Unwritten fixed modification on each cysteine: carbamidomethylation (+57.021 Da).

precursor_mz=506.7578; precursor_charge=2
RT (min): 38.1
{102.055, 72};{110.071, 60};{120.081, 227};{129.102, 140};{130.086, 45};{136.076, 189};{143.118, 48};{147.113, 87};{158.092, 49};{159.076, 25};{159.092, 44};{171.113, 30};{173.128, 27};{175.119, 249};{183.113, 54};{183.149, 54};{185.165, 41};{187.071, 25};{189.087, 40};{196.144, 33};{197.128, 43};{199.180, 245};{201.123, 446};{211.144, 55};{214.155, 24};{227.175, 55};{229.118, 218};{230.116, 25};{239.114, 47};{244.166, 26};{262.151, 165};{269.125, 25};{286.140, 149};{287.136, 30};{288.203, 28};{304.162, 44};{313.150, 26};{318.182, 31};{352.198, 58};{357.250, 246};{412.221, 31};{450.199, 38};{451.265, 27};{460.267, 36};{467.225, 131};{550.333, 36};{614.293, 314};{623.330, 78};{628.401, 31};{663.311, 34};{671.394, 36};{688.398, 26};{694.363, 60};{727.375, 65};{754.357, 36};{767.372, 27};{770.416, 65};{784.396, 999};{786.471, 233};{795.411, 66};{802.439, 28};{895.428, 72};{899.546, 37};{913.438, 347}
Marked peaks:
102.06,imm E
120.08,imm F
136.08,imm Y
143.12,GL-CO internal
158.09,y1-NH3
159.08,EG-CO internal
171.11,GL internal
175.12,y1
187.07,EG internal
201.12,a2
229.12,b2
286.14,b3
287.14,y2-NH3
304.16,y2
318.18,GLF internal
450.20,y3-NH3
467.23,y3
614.29,y4
727.38,y5
767.37,y6-NH3
784.40,y6
895.43,y7-H2O
913.44,y7
Peptide call: VEGLFYER [99%]
Modifications: none; Error: -1.5 ppm; Share of listed intensity explained: 60%; Bonds covered: 7 of 7

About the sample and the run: Sample details: organism: Dichocoenia stokesii; material: coral nubbin (tissue with skeleton). Proteolytic enzyme: trypsin. Instrument | Orbitrap Fusion Lumos.